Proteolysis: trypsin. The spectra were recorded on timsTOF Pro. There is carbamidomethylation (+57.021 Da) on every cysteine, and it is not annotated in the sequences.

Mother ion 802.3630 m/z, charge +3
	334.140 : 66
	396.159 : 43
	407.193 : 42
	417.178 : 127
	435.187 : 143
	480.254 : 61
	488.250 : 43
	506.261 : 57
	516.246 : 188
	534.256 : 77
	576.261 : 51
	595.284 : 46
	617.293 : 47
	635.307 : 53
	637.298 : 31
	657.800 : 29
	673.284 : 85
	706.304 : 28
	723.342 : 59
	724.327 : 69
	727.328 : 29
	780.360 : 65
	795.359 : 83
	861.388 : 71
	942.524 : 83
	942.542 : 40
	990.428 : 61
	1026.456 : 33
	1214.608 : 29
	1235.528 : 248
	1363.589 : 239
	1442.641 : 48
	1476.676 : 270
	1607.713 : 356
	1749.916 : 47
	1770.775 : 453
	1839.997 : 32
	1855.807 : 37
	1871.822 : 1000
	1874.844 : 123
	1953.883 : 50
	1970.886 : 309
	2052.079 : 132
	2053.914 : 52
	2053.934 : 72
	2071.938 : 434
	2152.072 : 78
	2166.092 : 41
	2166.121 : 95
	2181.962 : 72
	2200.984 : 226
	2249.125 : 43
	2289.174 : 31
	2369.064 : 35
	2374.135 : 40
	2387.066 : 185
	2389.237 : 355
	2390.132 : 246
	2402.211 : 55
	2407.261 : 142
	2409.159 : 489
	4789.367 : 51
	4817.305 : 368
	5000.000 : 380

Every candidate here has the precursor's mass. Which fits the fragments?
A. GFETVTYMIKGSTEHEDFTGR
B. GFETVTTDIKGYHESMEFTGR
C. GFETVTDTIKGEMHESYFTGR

The answer is A, GFETVTYMIKGSTEHEDFTGR. In terms of matched b and y ions, the counts are 10 for A, 8 for B and 8 for C.

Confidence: strong
Peak assignments: b3 at 334.14 | int. TYM at 396.16 | a4 at 407.19 | b4-H2O at 417.18 | b4 at 435.19 | y4 at 480.25 | a5 at 506.26 | b5-H2O at 516.25 | b5 at 534.26 | y5 at 595.28 | b6-H2O at 617.29 | b6 at 635.31 | y6 at 724.33 | b7-H2O at 780.36 | y7 at 861.39 | y8 at 990.43 | y11 at 1235.53 | y17-NH3 at 1953.88